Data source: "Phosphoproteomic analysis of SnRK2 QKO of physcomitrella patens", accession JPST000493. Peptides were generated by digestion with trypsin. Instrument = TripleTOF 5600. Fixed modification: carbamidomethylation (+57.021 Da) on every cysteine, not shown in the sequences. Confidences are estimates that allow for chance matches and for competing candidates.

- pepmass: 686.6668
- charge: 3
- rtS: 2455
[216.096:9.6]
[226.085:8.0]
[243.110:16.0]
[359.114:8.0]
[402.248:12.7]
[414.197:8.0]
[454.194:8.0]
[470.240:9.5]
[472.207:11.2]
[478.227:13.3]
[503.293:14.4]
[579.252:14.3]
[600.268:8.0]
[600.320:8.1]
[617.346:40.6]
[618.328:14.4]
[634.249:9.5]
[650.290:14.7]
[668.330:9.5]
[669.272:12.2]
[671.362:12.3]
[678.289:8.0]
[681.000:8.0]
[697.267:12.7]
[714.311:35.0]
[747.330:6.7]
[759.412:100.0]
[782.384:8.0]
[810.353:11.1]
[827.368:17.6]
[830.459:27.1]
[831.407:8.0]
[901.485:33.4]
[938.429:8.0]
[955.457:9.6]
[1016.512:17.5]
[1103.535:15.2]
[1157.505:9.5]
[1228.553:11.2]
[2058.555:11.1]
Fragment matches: 226.09: b2-NH3, 243.11: b2, 402.25: y3, 470.24: b4, 472.21: int(LNDE), 503.29: y4, 600.32: y5-NH3, 617.35: y5, 671.36: y6-NH3, 681.00: precursor-NH3+++, 697.27: b6-NH3, 714.31: b6, 759.41: y7, 810.35: b7-NH3, 830.46: y8, 901.49: y9, 938.43: b8-NH3, 955.46: b8, 1016.51: y10, 1103.54: y11, 1157.51: b10, 1228.55: b11
Best match: NQLNDELQSDAAAANTNIR 0.99
Formula: C82H136N28O34
Precursor mass error: +0.6 ppm
Intensity explained: 70%